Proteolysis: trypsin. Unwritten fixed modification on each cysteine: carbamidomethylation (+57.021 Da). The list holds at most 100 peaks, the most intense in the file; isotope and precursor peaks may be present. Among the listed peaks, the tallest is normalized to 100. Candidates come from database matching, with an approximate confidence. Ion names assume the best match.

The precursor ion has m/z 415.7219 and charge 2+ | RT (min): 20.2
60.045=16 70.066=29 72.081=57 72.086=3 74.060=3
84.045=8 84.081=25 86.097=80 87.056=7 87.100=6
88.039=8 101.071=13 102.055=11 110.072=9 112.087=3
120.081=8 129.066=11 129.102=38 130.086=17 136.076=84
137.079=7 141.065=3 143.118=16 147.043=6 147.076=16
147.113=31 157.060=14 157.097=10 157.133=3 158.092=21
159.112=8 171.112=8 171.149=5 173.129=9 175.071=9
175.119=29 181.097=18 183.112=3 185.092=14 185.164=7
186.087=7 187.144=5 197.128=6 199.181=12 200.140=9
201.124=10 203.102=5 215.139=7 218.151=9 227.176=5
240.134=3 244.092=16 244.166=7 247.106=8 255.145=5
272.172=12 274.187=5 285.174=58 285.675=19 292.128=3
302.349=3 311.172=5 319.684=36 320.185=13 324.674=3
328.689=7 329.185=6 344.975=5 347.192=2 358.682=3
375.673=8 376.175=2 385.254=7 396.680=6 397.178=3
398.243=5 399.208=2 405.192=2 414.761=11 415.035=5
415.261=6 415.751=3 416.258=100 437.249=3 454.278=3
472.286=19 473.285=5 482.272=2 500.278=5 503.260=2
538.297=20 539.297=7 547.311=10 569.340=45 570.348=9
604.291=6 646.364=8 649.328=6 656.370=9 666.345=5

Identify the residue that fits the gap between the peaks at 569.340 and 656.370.
The distance between the peaks is 87.030, which fits the residue mass of serine (S), 87.032.

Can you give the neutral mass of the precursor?
The neutral mass is 829.429 Da, from (m/z − 1.00728) × 2.

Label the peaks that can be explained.
175.119 y1, 272.172 y2, 385.254 y3, 472.286 y4, 569.340 y5, 285.174 y5(2+), 656.370 y6, 328.689 y6(2+), 175.071 b2, 158.092 y1-NH3, 255.145 y2-NH3, 454.278 y4-H2O, 319.684 y6-H2O(2+), 157.060 b2-H2O, 244.092 b3-H2O, 60.045 a1, 147.076 a2, 70.066 P immonium, 86.097 L/I immonium, 112.087 R-NH3 immonium, 87.100 L/I immonium isotope, 285.675 y5(2+) isotope, 320.185 y6-H2O(2+) isotope, 473.285 y4 isotope, 570.348 y5 isotope

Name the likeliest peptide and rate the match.
1. SSSPSLPR 99%

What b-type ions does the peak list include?
b2.

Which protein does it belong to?
Intelectin-1 (ITLN1, Q8WWA0, Homo sapiens), residues 32 to 39.